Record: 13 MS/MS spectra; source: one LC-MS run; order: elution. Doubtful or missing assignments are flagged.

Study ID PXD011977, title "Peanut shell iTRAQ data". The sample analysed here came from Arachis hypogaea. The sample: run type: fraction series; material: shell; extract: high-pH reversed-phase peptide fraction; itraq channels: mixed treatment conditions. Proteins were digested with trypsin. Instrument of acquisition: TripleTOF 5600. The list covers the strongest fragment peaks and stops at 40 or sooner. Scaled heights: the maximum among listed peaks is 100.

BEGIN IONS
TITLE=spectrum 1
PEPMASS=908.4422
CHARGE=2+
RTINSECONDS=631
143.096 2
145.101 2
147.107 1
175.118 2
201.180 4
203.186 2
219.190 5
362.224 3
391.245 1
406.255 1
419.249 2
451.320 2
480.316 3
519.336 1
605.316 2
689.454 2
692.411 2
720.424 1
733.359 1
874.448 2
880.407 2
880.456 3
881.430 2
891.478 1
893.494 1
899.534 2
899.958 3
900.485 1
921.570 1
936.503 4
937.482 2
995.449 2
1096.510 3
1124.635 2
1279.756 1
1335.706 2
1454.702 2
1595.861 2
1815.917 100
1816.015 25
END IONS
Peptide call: [iTRAQ8plex]-GGSTITDFQSQSGAR 0.90
Monoisotopic mass: 1814.9066 Da
Ions assigned:
1815.917,parent
936.503,b7
899.958,parent-NH3 2+
1096.510,y10
995.449,y9
419.249,b2
1454.702,y14
175.118,y1
733.359,y7
720.424,b5

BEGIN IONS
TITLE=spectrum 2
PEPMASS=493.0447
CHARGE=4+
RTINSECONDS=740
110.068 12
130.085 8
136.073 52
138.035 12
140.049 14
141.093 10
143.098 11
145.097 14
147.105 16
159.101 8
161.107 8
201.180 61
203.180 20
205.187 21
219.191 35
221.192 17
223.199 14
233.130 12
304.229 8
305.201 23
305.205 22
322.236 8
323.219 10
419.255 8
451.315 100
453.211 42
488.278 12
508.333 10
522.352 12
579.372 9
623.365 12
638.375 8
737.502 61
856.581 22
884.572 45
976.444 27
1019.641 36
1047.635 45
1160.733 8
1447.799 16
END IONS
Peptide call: [iTRAQ8plex]-K[iTRAQ8plex]FYIDDGAK[iTRAQ8plex] 0.99
Monoisotopic mass: 1968.1448 Da | Source protein: Patatin (Ahy_Scaffold1g107416, A0A444WVN5) | Organism: Arachis hypogaea
Ions assigned:
451.315,y1
737.502,b1
136.073,Y immonium
1047.635,b3
884.572,b2
1019.641,a3
856.581,a2
1447.799,b7
522.352,y2
579.372,y3
1160.733,b4
638.375,b5 2+

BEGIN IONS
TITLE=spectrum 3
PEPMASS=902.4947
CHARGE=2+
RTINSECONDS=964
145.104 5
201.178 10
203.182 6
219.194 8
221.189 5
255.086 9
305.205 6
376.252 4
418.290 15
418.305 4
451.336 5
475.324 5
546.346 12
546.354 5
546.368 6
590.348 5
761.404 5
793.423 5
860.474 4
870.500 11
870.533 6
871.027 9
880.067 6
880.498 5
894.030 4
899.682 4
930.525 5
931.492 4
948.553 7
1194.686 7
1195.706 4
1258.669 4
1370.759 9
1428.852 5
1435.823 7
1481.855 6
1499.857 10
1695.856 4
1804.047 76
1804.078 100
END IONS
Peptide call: [iTRAQ8plex]-LQPSEAIYM[Oxidation]K[iTRAQ8plex] 0.90
Monoisotopic mass: 1803.0062 Da
Ions assigned:
418.290,b1
761.404,y3
546.354,b2
930.525,b6
1258.669,y8

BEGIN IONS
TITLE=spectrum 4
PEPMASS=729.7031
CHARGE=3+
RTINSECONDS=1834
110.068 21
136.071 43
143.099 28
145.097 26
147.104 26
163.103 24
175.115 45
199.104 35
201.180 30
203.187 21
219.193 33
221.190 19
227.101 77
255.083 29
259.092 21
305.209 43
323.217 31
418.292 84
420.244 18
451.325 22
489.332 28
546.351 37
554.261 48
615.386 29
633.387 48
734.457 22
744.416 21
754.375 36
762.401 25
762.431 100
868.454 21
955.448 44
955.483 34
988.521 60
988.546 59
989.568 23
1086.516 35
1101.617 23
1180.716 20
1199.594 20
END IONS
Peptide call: [iTRAQ8plex]-LAGSEPELMSNSLSYER 0.99
Monoisotopic mass: 2186.0832 Da | Source protein: MBD domain-containing protein (Ahy_A05g024608, A0A445D642) | Organism: Arachis hypogaea
Ions assigned:
762.431,b5
418.292,b1
227.101,int(EP)
988.521,b7
633.387,b4
554.261,y4
955.448,y8
546.351,b3
754.375,y6
615.386,b4-H2O
489.332,b2
1101.617,b8
744.416,b5-H2O
1199.594,y10

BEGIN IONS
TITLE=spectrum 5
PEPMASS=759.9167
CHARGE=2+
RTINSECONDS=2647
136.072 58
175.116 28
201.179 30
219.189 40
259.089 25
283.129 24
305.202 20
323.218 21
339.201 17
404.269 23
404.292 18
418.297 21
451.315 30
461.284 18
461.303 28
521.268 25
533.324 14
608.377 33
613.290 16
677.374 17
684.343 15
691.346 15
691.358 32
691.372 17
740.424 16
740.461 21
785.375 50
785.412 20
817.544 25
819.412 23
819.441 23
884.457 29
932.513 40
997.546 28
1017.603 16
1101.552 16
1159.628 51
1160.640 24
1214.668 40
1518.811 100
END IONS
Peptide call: [iTRAQ8plex]-IDFLSLSYTR 0.90
Monoisotopic mass: 1517.8396 Da
Ions assigned:
175.116,y1
418.297,b1
1101.552,y9
533.324,b2

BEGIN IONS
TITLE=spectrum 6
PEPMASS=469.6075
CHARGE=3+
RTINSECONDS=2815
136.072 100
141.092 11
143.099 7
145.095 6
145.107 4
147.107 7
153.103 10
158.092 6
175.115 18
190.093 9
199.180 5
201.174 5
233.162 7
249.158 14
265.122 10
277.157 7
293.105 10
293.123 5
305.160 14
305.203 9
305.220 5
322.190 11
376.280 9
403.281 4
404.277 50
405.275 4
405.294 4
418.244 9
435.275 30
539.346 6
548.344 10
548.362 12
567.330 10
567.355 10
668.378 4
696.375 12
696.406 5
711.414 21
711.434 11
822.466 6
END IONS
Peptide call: [iTRAQ8plex]-VYEYILFR 0.99
Monoisotopic mass: 1405.7912 Da
Ions assigned:
404.277,b1
435.275,y3
711.414,y5
305.160,y2-NH3
696.375,b3
548.362,y4
322.190,y2
567.355,b2
418.244,y3-NH3
376.280,a1
539.346,a2
158.092,y1-NH3
822.466,y6-H2O

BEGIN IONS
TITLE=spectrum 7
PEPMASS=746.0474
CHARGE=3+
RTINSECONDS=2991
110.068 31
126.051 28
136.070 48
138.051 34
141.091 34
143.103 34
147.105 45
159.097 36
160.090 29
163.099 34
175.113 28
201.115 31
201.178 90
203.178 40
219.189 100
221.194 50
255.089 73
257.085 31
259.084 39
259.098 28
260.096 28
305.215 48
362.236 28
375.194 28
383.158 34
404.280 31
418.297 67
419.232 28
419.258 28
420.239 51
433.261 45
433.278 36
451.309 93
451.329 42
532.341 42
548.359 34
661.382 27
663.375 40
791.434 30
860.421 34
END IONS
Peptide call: [iTRAQ8plex]-NLMQQLSQELEQDEAR 0.90
Monoisotopic mass: 2235.1108 Da
Ions assigned:
532.341,b2
663.375,b3
860.421,y7
791.434,b4
375.194,y3
419.258,b1

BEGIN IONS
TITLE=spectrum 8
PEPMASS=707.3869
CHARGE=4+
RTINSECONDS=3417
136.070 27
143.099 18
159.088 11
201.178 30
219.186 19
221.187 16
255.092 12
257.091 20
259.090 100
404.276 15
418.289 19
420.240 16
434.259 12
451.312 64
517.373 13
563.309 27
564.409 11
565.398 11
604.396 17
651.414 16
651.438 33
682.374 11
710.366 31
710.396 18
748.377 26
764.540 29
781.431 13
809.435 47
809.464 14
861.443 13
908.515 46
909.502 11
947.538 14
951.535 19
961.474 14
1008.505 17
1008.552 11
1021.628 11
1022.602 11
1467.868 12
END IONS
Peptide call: [iTRAQ8plex]-EEFVVIGENEVDDGLILSLK[iTRAQ8plex] 0.90
Monoisotopic mass: 2825.5524 Da
Ions assigned:
451.312,y1
809.435,b4
908.515,b5
651.438,y3
710.366,b3
563.309,b2
951.535,y15-NH3 2+
434.259,b1
564.409,y2
682.374,a3

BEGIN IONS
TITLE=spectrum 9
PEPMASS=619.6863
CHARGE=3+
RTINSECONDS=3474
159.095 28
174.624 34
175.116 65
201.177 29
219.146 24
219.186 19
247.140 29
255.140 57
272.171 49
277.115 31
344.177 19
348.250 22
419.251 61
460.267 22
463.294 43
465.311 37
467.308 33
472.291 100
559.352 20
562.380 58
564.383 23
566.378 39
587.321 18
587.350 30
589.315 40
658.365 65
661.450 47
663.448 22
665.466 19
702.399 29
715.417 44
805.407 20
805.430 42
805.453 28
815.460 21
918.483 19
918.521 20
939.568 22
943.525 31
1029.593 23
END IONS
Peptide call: [iTRAQ8plex]-GGPAAGIDVLLEVWR 0.99
Monoisotopic mass: 1856.0463 Da
Ions assigned:
175.116,y1
419.251,b2
715.417,b6
589.315,y4
943.525,b8
587.350,b4
702.399,y5
159.095,W immonium
1029.593,y8
460.267,y3
559.352,a4
344.177,y2-NH3

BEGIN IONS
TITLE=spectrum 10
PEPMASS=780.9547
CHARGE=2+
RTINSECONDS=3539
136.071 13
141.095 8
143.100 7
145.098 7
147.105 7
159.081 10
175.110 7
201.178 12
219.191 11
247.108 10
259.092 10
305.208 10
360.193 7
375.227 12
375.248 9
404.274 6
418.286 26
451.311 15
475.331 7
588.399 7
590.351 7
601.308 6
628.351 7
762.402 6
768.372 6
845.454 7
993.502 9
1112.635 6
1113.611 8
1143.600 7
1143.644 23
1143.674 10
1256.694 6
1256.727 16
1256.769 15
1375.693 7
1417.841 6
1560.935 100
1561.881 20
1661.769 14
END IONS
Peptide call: [iTRAQ8plex]-IGIAEALVDSLR 0.60; alternatively something else 0.40
Ions assigned:
1560.935,parent
1143.644,y11
588.399,b3

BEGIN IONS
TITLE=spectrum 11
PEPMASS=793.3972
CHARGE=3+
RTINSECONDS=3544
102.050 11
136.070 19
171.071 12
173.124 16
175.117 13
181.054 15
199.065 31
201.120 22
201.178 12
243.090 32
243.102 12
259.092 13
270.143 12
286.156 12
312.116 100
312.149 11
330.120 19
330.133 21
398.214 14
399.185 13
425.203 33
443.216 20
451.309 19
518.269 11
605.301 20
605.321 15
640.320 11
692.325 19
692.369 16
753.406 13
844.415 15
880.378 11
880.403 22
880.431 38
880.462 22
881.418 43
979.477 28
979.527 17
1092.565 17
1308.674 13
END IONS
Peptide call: [Acetyl]-AESLQSLVSLSELVSTSSTNQR 0.90
Monoisotopic mass: 2377.1973 Da
Ions assigned:
312.116,b3-H2O
425.203,b4-H2O
979.477,y9
880.403,y8
330.133,b3
443.216,b4
605.301,y5
692.325,y6
1092.565,y10
175.117,y1
286.156,y2-NH3
243.102,b2
518.269,y4

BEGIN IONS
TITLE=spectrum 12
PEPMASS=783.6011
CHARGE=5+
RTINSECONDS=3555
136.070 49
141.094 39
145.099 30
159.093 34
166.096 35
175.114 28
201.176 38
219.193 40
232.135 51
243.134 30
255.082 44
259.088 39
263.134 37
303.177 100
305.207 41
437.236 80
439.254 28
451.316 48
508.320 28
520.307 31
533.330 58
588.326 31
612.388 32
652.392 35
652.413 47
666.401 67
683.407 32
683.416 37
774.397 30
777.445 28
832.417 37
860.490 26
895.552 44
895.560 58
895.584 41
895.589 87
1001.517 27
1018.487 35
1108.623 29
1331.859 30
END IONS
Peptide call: [iTRAQ8plex]-GLHAVLPPIEVVLGSIANADPSSPQEWEDGLDQR 0.60; alternatively something else 0.40
Ions assigned:
303.177,y2
666.401,b10 2+
895.560,b6
683.416,b4
159.093,W immonium
612.388,b3

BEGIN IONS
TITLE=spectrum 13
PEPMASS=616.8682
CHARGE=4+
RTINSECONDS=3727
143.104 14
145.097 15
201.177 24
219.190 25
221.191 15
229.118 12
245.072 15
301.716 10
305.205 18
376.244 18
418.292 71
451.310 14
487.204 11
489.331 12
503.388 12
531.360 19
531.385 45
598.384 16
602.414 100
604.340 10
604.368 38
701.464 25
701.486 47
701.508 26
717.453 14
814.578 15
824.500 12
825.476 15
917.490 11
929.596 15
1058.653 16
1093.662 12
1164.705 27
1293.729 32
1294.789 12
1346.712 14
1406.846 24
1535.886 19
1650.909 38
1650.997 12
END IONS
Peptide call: [iTRAQ8plex]-LLAVIDELEALRPEFK[iTRAQ8plex] 0.99
Monoisotopic mass: 2463.4562 Da
Ions assigned:
602.414,b3
418.292,b1
701.486,b4
531.385,b2
1650.909,y11
1293.729,y8
1164.705,y7
1406.846,y9
1535.886,y10
1058.653,b7
598.384,y2
929.596,b6
814.578,b5
451.310,y1
229.118,int(ID)
503.388,a2
1093.662,y6
487.204,int(DELE)